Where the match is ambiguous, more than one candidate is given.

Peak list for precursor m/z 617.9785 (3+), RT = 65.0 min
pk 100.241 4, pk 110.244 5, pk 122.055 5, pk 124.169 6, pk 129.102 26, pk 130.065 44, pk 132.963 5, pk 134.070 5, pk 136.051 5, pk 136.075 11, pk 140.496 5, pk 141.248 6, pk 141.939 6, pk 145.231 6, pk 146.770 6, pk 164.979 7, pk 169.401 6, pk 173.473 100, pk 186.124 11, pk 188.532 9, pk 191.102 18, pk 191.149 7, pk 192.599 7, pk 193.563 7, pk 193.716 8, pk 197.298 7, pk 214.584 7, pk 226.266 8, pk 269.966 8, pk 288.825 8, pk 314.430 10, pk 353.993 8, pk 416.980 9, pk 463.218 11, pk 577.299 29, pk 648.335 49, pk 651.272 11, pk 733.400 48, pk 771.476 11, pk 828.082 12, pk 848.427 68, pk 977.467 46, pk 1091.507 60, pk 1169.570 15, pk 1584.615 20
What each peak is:
ion	m/z
y7+	848.43
y9+	1091.51
b6+	648.34
y6+	733.40
y8+	977.47
b5+	577.30
y2+	191.10
internal DYIA	463.22
imm. Y	136.08
b2+	186.12
Rank 1: GKDYIALNEDLRSWTA [low, 50%]; alternatively GKDYLALNEDLRSWTA [low, 50%]

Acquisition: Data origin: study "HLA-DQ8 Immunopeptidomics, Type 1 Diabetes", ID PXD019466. The sample derives from Homo sapiens. Peptides presented by HLA-DQ8 were immunopurified from one EBV-transformed B lymphoblastoid cell line to identify linear, spliced and modified peptides. The design is a single sample split into HPLC fractions, with no comparison between conditions. Sample conditions: material: B lymphoblastoid cells (EBV-transformed), HLA-DQ8 immunopurified peptides; extract: anti-HLA-DQ immunoaffinity, acid elution. Prep note: protease digestion skipped. The mass spectrometer used for acquisition was Orbitrap Fusion.